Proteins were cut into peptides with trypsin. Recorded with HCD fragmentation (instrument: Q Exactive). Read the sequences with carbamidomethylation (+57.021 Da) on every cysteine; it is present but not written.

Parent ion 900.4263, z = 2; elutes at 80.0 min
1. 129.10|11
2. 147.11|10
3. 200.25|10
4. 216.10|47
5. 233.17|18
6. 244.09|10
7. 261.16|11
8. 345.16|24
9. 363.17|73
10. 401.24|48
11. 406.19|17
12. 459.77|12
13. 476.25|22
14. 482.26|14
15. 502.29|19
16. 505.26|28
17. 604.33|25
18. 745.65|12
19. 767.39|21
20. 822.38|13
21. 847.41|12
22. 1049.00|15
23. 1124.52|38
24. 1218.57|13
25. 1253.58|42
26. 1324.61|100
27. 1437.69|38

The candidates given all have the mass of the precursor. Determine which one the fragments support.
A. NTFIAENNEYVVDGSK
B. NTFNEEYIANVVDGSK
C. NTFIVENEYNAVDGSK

Selected: A, NTFIAENNEYVVDGSK.

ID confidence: 0.99
Annotation: y1 = 147.11, y4 = 406.19, y5 = 505.26, y6 = 604.33, y7 = 767.39, y10 = 1124.52, y11 = 1253.58, y12 = 1324.61, y13 = 1437.69, b2 = 216.10, b3 = 363.17, b4 = 476.25, y1-H2O = 129.10, b3-H2O = 345.16, int FI-CO = 233.17, int EN = 244.09, int FI = 261.16